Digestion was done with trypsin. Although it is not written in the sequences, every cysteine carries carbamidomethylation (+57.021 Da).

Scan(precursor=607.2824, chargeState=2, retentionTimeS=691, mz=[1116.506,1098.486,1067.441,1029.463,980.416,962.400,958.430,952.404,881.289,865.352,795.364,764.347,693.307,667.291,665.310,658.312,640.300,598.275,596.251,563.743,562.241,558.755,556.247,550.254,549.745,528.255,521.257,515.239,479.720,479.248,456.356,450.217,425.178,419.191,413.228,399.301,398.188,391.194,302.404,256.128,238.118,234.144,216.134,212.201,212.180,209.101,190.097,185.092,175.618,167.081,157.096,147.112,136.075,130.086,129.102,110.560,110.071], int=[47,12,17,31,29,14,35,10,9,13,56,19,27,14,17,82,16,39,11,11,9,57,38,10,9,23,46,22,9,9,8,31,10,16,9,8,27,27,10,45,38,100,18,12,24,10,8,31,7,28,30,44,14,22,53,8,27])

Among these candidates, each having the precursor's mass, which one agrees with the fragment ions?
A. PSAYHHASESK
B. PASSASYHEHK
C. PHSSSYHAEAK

Answer: A

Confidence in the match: near certain
Fragment ions: 234.144 y(2)+, 658.312 y(6)+, 558.755 y(10)++, 795.364 y(7)+, 129.102 y(1)-H2O+, 1116.506 y(10)+, 521.257 y(5)+, 256.128 b(3)+, 147.112 y(1)+, 598.275 precursor-H2O++, 556.247 b(5)+, 238.118 b(3)-H2O+, 958.430 y(8)+, 450.217 y(4)+, 185.092 b(2)+, 1029.463 y(9)+, 157.096 a(2)+, 980.416 b(9)+, 167.081 b(2)-H2O+, 693.307 b(6)+, 398.188 y(7)++, 110.071 imm. H, 391.194 a(4)+, 528.255 a(5)+, 130.086 y(1)-NH3+, 515.239 y(9)++, 764.347 b(7)+, 216.134 y(2)-H2O+, 1067.441 b(10)+, 665.310 a(6)+, 640.300 y(6)-H2O+, 419.191 b(4)+, 962.400 b(9)-H2O+, 136.075 imm. Y, 1098.486 y(10)-H2O+, 425.178 internal HASE, 550.254 y(10)-H2O++ isotope, 209.101 internal HA, 479.720 y(8)++, 549.745 y(10)-H2O++